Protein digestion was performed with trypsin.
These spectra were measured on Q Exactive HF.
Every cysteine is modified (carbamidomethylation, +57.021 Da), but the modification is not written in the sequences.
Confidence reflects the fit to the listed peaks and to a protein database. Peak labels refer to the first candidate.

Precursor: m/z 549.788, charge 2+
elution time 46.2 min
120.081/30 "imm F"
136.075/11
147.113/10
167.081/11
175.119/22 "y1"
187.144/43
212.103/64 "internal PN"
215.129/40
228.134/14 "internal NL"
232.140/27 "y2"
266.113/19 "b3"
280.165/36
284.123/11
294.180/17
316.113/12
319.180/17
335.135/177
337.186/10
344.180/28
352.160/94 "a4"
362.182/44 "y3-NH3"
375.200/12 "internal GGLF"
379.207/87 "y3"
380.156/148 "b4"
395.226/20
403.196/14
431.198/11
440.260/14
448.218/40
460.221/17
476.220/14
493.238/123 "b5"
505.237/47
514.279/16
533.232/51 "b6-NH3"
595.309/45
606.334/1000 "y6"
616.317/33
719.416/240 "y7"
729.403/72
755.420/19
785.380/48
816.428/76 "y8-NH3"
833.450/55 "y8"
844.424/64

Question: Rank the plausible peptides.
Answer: (pyro)-QGPNLGGLFGR
Estimated confidence: 0.99
Lower-ranked matches: none close